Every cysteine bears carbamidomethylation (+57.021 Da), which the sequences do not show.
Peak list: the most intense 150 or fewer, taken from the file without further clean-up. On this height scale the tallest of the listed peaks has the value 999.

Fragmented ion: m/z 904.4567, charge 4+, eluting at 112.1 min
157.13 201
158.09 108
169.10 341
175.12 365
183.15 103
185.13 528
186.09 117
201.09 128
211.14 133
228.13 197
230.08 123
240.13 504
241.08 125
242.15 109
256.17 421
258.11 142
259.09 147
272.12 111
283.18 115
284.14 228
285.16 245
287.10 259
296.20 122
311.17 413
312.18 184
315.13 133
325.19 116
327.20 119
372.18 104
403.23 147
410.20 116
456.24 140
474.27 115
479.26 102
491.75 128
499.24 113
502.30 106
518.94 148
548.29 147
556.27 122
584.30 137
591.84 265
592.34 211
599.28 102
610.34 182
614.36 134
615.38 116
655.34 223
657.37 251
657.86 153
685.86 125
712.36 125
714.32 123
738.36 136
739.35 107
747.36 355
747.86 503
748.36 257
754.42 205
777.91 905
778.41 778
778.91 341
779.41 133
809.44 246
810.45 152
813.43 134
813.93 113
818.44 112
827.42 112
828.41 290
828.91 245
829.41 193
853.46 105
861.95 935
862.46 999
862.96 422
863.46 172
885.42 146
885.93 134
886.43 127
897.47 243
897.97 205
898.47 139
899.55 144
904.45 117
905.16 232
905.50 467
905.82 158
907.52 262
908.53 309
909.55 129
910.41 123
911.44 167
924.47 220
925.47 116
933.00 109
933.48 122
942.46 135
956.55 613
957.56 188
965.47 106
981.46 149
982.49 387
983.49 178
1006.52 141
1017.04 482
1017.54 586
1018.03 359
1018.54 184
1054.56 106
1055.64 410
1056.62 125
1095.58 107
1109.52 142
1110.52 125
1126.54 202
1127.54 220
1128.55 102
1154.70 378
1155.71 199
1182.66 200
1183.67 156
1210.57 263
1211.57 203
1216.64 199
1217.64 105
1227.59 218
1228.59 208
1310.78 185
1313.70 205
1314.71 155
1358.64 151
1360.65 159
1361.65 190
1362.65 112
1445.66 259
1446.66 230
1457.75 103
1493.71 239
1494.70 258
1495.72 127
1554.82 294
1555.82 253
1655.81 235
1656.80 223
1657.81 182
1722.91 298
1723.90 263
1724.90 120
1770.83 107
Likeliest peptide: NAVNEALAQALAASEEPAAAPAPSGPPLTSGEKESLR
Reliability: highly likely
Elemental formula: C154H252N44O56
Theoretical neutral mass: 3613.8224 Da
Mass error: -6.8 ppm
Intensity explained: 42%
Protein: TonB domain protein, putative (SPO3110, Q5LNU3)
Location: 249-285
Protein's organism: Ruegeria pomeroyi
Observed mass: 3613.798 Da
Assigned peaks: 175.12 -> y(1) | 818.44 -> y(7) | 1006.52 -> y(9) | 1216.64 -> y(11) | 1313.70 -> y(12) | 657.37 -> y(12) 2+ | 685.86 -> y(13) 2+ | 1457.75 -> y(14) | 1554.82 -> y(15) | 777.91 -> y(15) 2+ | 518.94 -> y(15) 3+ | 813.43 -> y(16) 2+ | 1722.91 -> y(17) | 861.95 -> y(17) 2+ | 897.47 -> y(18) 2+ | 933.00 -> y(19) 2+ | 1017.04 -> y(21) 2+ | 186.09 -> b(2) | 285.16 -> b(3) | 599.28 -> b(6) | 712.36 -> b(7) | 982.49 -> b(10) | 1095.58 -> b(11) | 614.36 -> y(5)-H2O | 924.47 -> y(19)-NH3 2+ | 965.47 -> b(10)-NH3 | 1655.81 -> b(35)-NH3 2+ | 158.09 -> a(2) | 240.13 -> int(PAA) | 311.17 -> int(PAAA) | 315.13 -> int(NEA) | 479.26 -> int(PAAAPA) | 657.86 -> y(12) 2+ isotope | 778.41 -> y(15) 2+ isotope | 778.91 -> y(15) 2+ 2nd isotope | 779.41 -> y(15) 2+ 3rd isotope | 813.93 -> y(16) 2+ isotope | 862.46 -> y(17) 2+ isotope | 862.96 -> y(17) 2+ 2nd isotope | 863.46 -> y(17) 2+ 3rd isotope | 897.97 -> y(18) 2+ isotope | 898.47 -> y(18) 2+ 2nd isotope | 983.49 -> b(10) isotope | 1017.54 -> y(21) 2+ isotope | 1018.03 -> y(21) 2+ 2nd isotope | 1018.54 -> y(21) 2+ 3rd isotope | 1217.64 -> y(11) isotope | 1314.71 -> y(12) isotope | 1555.82 -> y(15) isotope | 1723.90 -> y(17) isotope | 1724.90 -> y(17) 2nd isotope
Another precursor seems to contribute: LAAAEEEIINPLSMTAMDQAGQIHR, charge 3, m/z 903.78; its peaks: 185.13 -> b(2) | 256.17 -> b(3) | 312.18 -> y(2) | 327.20 -> b(4) | 610.34 -> y(5) | 809.44 -> y(7) | 827.42 -> b(8) | 1126.54 -> y(10) | 1227.59 -> y(11) | 1358.64 -> y(12) | 1445.66 -> y(13)

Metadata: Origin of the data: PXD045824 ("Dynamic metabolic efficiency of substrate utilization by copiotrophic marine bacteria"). Species listed for the study: Alteromonas macleodii and Ruegeria pomeroyi DSS-3. Conditions of this sample: strain: DSS-3; material: cells; medium: glucose + acetate. Enzymatic digestion was performed using trypsin. Recorded on Orbitrap Fusion.